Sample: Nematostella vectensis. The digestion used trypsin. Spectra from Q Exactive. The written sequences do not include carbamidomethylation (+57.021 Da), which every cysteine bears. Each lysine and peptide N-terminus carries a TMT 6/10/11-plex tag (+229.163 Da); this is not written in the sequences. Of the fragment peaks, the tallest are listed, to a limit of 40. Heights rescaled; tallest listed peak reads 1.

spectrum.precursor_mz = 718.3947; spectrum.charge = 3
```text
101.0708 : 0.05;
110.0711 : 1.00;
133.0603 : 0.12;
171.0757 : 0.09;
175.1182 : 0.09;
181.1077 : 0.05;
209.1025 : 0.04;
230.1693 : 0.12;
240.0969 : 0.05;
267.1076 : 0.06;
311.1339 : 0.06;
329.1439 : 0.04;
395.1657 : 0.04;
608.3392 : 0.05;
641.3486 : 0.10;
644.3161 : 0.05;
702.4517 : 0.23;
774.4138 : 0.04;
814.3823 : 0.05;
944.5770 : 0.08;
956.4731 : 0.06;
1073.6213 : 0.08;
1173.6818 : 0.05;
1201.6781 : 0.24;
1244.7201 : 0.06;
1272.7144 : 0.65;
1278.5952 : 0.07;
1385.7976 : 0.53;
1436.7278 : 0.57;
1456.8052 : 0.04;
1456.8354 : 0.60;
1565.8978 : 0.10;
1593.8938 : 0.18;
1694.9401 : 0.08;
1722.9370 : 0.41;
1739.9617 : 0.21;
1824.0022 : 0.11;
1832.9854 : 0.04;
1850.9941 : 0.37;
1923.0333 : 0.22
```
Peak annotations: 133.0603 (y1); 702.4517 (b2); 944.5770 (b4); 1073.6213 (b5); 1201.6781 (b6); 1272.7144 (b7); 1385.7976 (b8); 1456.8354 (b9); 1593.8938 (b10); 1722.9370 (b11); 1850.9941 (b12); 1832.9854 (b12-H2O); 1173.6818 (a6); 1244.7201 (a7); 1565.8978 (a10); 1694.9401 (a11); 181.1077 (internal AH-CO); 209.1025 (internal AH); 267.1076 (internal HE); 311.1339 (internal EQA-H2O); 329.1439 (internal EQA); 395.1657 (internal HEQ); 101.0708 (imm Q); 110.0711 (imm H); 230.1693 (cleaved tag)
Ranking: {"KDLEEQALAHEQAVN": "99%"}
Modified residues: only the fixed ones | Calculated mass: 2152.1530 Da | Precursor error: +4.3 ppm | Intensity explained: 74% | From protein: Myosin motor domain-containing protein (NEMVEDRAFT_v1g60683, A7RUF8) | Position in protein: 458-472 | Measured neutral mass: 2152.162 Da | Peptide ends: one end was not made by the enzyme | Order not shown by the fragments: K1-D2, L3-E4, A13-V14